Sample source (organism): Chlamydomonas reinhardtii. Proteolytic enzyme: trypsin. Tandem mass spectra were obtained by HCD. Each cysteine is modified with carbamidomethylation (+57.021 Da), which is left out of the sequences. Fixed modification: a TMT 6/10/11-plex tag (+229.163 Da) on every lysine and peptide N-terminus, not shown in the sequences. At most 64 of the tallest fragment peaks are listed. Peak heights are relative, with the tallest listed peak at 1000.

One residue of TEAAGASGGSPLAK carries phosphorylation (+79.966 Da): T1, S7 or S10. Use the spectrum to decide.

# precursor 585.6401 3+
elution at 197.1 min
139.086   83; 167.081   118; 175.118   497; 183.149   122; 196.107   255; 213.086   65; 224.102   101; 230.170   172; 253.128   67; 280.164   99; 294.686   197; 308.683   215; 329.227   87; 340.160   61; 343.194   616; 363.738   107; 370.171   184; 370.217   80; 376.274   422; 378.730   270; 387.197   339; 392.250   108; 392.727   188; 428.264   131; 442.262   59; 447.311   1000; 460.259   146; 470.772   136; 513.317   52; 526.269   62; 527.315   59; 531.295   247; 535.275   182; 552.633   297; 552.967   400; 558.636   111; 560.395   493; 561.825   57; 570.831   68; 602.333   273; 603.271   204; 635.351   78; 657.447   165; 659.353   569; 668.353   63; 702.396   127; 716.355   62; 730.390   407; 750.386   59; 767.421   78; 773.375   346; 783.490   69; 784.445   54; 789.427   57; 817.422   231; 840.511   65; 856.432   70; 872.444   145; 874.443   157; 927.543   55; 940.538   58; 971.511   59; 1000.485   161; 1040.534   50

Judged by b7 at 817.422 and b8 at 874.443, the fit is to S10 and not to S7. Supporting ion data: b4 at 602.333, b5 at 659.353 and b6 at 730.390. Fit: S10, not T1. The modification lies on S10, hence TEAAGASGGS[Phospho]PLAK.

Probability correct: 99%
Assignments: 230.170 tag ion, 329.227 y4^2, 363.738 y5-H3PO4^2, 376.274 y1, 392.250 y6-H3PO4^2, 447.311 y2, 460.259 b2, 531.295 b3, 560.395 y3, 602.333 b4, 657.447 y4, 659.353 b5, 702.396 a6, 730.390 b6, 783.490 y6-H3PO4, 789.427 a7, 817.422 b7, 840.511 y7-H3PO4, 856.432 b8-H2O, 874.443 b8, 927.543 y8-H3PO4, 1000.485 b10-H3PO4